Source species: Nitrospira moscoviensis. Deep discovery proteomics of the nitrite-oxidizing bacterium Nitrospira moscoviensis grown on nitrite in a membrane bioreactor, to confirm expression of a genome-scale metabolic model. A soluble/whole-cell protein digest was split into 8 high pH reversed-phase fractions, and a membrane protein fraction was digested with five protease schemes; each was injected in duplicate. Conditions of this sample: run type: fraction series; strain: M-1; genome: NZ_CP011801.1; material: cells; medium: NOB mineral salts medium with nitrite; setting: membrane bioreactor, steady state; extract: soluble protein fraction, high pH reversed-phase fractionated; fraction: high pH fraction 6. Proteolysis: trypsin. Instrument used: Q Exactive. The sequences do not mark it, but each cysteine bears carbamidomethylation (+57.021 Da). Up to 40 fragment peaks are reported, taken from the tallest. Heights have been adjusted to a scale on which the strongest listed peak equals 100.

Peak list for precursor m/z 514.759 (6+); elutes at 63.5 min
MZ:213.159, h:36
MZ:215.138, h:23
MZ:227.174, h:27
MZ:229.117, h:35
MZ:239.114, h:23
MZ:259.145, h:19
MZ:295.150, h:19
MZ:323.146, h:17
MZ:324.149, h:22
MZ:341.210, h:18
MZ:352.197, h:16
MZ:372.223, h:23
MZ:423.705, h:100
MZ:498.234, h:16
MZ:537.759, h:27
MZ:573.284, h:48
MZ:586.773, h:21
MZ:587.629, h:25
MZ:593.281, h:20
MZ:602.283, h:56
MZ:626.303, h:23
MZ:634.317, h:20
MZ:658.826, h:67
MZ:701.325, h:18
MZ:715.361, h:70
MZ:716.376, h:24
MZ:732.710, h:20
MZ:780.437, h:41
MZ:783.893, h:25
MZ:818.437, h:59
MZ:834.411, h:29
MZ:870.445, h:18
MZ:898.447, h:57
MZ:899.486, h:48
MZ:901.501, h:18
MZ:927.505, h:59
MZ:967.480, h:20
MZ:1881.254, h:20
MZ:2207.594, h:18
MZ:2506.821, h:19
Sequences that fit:
  ILDIGAGHNPYHGATHLLEIDAEEGRER (0.90)
Modifications: none | Elemental formula: C133H207N41O44 | Share of listed intensity explained: 42% | Backbone bonds with an ion: 10 of 27 | From protein: Methyltransferase type 11 domain-containing protein (NITMOv2_3521, A0A0K2GG41) | Measured neutral mass: 3082.510 Da
Peak labels:
b2 227.174
y4^2+ 259.145
internal-GAGH 323.146
internal-THL 352.197
y7^2+ 423.705
y9^2+ 537.759
y10-H2O^2+ 593.281
y10^2+ 602.283
y11^2+ 658.826
y12^2+ 715.361
y13^2+ 783.893
y14^2+ 834.411
y16^2+ 898.447